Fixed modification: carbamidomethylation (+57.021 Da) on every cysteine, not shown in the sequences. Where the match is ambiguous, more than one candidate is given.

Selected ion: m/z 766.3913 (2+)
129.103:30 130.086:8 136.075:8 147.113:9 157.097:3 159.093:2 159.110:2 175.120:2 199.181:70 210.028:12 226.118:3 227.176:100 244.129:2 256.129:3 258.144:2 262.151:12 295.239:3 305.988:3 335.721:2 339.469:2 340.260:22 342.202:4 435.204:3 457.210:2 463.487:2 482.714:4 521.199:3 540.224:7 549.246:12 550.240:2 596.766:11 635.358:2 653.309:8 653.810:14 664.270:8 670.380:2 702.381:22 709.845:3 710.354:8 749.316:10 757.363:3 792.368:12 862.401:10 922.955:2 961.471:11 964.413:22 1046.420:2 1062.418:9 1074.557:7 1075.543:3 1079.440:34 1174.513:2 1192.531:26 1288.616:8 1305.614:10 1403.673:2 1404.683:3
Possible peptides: {"ILIIDGDKDNCQK": "99%"}
Theoretical neutral mass: 1530.7712 Da; Explained intensity: 71%; Stretches of unproven order: G6-D7, C11-Q12
Annotated peaks:
y1-H2O+: 129.103
y1-NH3+: 130.086
y1+: 147.113
a2+: 199.181
b2+: 227.176
DK internal: 244.129
y2-NH3+: 258.144
b3+: 340.260
IID internal: 342.202
y3+: 435.204
y8++: 482.714
y9++: 540.224
y4+: 549.246
y10++: 596.766
y11++: 653.309
y5+: 664.270
y12++: 709.845
y6+: 792.368
y8+: 964.413
y9-NH3+: 1062.418
y9+: 1079.440
y10-H2O+: 1174.513
y10+: 1192.531
y11+: 1305.614

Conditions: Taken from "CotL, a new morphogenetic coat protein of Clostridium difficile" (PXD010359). The specimen is from Clostridioides difficile 630. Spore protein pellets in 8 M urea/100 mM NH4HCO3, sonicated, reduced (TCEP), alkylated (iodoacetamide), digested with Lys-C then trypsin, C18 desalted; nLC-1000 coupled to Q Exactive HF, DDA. The sample: strain: 630; material: spores; extract: total spore proteins, urea 8 M. enzyme=trypsin. Fragmentation by HCD; spectra measured on Q Exactive HF.